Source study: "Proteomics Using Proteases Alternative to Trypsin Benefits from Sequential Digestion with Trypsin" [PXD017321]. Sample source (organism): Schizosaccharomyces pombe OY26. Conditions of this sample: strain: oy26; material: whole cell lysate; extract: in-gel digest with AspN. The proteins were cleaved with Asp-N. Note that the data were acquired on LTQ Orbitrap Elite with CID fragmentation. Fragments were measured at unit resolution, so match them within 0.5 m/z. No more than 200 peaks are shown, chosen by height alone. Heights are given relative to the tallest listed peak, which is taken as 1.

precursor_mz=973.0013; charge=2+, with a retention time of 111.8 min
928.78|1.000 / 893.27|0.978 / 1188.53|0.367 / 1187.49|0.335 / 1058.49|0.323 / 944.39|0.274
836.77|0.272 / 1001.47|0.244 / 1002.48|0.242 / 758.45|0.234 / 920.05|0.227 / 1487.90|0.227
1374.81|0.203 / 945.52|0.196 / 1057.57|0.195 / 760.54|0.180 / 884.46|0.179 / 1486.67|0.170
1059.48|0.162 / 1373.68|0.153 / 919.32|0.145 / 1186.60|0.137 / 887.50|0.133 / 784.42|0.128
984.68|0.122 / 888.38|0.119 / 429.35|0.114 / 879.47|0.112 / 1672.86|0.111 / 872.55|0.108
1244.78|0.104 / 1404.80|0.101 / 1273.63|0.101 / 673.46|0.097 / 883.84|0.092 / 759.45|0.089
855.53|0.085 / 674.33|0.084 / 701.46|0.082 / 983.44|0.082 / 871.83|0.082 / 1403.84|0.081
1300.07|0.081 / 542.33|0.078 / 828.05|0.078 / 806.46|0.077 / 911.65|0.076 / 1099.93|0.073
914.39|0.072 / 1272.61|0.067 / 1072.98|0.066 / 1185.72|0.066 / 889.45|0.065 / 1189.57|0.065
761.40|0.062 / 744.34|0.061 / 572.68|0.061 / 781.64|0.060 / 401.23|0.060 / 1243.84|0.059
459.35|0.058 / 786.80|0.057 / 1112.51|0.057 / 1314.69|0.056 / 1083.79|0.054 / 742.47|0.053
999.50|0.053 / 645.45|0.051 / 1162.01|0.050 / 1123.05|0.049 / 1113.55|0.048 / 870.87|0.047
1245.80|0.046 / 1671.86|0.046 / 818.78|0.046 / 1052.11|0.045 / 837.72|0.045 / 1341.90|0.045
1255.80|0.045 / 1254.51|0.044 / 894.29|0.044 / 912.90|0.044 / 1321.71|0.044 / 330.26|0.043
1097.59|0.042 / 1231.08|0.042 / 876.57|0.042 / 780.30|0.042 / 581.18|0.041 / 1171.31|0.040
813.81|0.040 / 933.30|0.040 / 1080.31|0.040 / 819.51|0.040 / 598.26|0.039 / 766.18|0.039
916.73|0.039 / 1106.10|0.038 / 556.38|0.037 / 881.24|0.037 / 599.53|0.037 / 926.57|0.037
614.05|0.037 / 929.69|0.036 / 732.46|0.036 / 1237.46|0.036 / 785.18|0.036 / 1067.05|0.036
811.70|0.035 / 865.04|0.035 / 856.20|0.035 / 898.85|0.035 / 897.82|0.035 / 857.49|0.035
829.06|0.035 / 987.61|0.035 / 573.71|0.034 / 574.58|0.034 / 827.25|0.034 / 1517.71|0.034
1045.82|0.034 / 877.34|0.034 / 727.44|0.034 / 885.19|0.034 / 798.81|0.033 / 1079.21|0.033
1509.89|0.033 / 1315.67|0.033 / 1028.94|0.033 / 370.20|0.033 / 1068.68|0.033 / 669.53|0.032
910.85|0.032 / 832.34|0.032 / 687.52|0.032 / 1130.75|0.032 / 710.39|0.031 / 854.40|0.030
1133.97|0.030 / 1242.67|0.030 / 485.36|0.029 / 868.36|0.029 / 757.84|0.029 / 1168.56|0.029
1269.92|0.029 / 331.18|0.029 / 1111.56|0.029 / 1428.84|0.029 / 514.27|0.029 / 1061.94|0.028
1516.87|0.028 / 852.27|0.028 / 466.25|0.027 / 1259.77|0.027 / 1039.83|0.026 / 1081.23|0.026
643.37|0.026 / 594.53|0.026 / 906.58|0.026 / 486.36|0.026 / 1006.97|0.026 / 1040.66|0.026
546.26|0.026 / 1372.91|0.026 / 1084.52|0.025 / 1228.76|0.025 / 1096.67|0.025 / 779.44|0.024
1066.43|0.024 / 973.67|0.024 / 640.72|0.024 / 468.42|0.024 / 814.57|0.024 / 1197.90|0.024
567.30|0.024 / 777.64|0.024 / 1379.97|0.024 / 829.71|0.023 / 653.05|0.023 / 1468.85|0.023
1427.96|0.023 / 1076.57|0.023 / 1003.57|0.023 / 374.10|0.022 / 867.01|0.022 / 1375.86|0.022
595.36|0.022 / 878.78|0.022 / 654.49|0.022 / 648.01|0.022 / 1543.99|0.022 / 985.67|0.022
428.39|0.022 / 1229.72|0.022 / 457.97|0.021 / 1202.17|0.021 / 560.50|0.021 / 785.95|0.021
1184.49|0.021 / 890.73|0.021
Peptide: DVDVIMSKLGEGELGQLAA
Confidence in the match: 0.99
Other possibilities: none in contention
Elemental formula: C83H141N21O30S; Matched intensity: 40%; Protein: Zuotin (zuo1, Q9Y7I8); Organism: Schizosaccharomyces pombe; Measured neutral mass: 1943.988 Da; Order taken from the database: D1-V4, G15-Q16
Assigned peaks:
| m/z | ion |
|---|---|
| 928.78 | b18^2 |
| 893.27 | b17^2 |
| 1187.49 | b11 |
| 1058.49 | b10 |
| 944.39 | y10 |
| 1001.47 | b9 |
| 758.45 | y8 |
| 945.52 | y10 iso1 |
| 1057.57 | y11 |
| 760.54 | b7 |
| 1486.67 | b14 |
| 1059.48 | b10 iso1 |
| 1373.68 | b13 |
| 887.50 | y9 |
| 429.35 | b4 |
| 1244.78 | b12 |
| 673.46 | b6 |
| 759.45 | y8 iso1 |
| 701.46 | y7 |
| 983.44 | b9-H2O |
| 1403.84 | y14 |
| 542.33 | b5 |
| 1272.61 | y13 |
| 1185.72 | y12 |
| 761.40 | b7 iso1 |
| 459.35 | y5 |
| 1245.80 | b12 iso1 |
| 1671.86 | b16 |
| 514.27 | a5 |
| 1516.87 | y15 |